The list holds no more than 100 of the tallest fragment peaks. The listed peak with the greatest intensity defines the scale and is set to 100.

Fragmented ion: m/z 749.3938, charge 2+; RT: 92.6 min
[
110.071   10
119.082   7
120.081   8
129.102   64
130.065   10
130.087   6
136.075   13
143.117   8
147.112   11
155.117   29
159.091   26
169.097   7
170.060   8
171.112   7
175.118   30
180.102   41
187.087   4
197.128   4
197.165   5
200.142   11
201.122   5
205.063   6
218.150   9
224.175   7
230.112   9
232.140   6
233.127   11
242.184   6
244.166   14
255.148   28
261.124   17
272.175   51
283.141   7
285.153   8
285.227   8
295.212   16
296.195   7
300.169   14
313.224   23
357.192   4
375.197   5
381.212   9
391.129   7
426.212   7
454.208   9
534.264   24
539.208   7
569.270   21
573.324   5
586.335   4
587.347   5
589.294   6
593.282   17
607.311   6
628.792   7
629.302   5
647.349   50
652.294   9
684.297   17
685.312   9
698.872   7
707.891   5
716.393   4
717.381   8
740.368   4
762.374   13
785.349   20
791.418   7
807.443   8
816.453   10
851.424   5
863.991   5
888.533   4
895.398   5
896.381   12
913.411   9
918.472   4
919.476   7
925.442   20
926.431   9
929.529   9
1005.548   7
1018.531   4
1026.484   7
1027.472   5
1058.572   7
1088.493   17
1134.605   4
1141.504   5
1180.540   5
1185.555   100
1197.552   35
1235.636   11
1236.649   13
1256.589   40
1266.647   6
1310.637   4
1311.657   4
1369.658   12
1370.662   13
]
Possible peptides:
- KLAPYYDLPFDR	99%
Error: +4.5 ppm; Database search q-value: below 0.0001; Neutral mass: 1496.773 Da
Identified fragments: imm F = 120.081, imm Y = 136.075, y1 = 175.118, b2-H2O = 224.175, b2 = 242.184, a3 = 285.227, b3-H2O = 295.212, b3-NH3 = 296.195, b3 = 313.224, b7(2+) = 426.212, y7-H2O(2+) = 454.208, y4 = 534.264, internal PYYD = 539.208, y9(2+) = 593.282, y10(2+) = 628.792, y5 = 647.349, internal PYYDL = 652.294, precursor-H2O(2+) = 740.368, y6 = 762.374, b7 = 851.424, y7 = 925.442, y8 = 1088.493, y9 = 1185.555, y10 = 1256.589, y11 = 1369.658, y11 iso1 = 1370.662
Probable second peptide in the scan: M(+15.99)GGEQITVQNLEIVKVDAER, 3+, precursor 749.06. Ions: b2 = 205.063, y3 = 375.197, b4 = 391.129, y5 = 589.294, y6 = 717.381, y7 = 816.453, y9 = 1058.572

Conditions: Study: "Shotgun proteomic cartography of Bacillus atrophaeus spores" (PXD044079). The biological material was derived from Bacillus atrophaeus ATCC 9372. Experimental condition: strain: ATCC 9372; material: spores; extract: SDS-PAGE single band, trypsin digest. For digestion, trypsin was used. The mass spectrometer used for acquisition was Q Exactive HF.